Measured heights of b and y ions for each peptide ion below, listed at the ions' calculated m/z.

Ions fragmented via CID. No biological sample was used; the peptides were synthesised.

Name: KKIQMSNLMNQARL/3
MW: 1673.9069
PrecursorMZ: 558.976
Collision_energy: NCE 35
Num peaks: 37
180.124 1 y3 2+
244.153 1 y4 2+
249.674 1 b4 2+
257.197 1 b2
288.203 2 y2
301.174 1 y5 2+
315.194 1 b5 2+
359.240 8 y3
366.695 2 y6 2+
370.281 1 b3
415.731 3 b7 2+
423.237 4 y7 2+
472.273 9 b8 2+
480.258 23 y8 2+
487.299 5 y4
498.340 5 b4
523.774 2 y9 2+
537.794 11 b9 2+
589.294 10 y10 2+
594.815 2 b10 2+
601.342 27 y5
629.380 2 b5
653.324 1 y11 2+
658.844 3 b11 2+
694.363 3 b12 2+
716.412 5 b6
732.382 13 y6
772.413 100 b13 2+
830.455 2 b7
845.466 2 y7
943.539 2 b8
959.509 1 y8
1046.541 1 y9
1074.580 1 b9
1177.582 1 y10
1188.623 1 b10
1316.681 1 b11

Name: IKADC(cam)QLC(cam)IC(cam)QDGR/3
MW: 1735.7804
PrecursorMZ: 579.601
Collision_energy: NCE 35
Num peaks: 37
174.087 1 y3 2+
175.119 1 y1
232.140 14 y2
238.117 1 y4 2+
242.186 5 b2
294.644 1 b5 2+
313.223 1 b3
318.132 14 y5 2+
347.167 13 y3
358.673 4 b6 2+
374.674 14 y6 2+
415.215 9 b7 2+
428.250 6 b4
454.689 26 y7 2+
475.226 37 y4
495.231 24 b8 2+
511.231 12 y8 2+
551.773 21 b9 2+
575.261 1 y9 2+
588.281 8 b5
631.788 13 b10 2+
635.257 100 y5
655.276 9 y10 2+
695.817 7 b11 2+
712.789 2 y11 2+
716.340 18 b6
748.308 79 y12 2+
748.341 79 y6
753.331 17 b12 2+
781.842 3 b13 2+
829.424 21 b7
908.371 32 y7
989.454 19 b8
1021.455 3 y8
1102.538 9 b9
1149.514 1 y9
1262.569 2 b10

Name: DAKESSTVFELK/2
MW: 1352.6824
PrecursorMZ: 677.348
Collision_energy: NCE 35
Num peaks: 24
260.197 12 y2
315.166 6 b3
389.239 3 y3
409.698 1 b8 2+
444.209 27 b4
483.232 1 b9 2+
531.241 6 b5
536.308 17 y4
547.754 1 b10 2+
584.316 65 y10 2+
604.296 1 b11 2+
618.273 4 b6
619.835 100 y11 2+
635.376 7 y5
719.321 2 b7
736.424 10 y6
818.389 7 b8
823.456 19 y7
910.488 75 y8
965.457 3 b9
1039.531 83 y9
1094.500 17 b10
1167.626 1 y10
1207.584 6 b11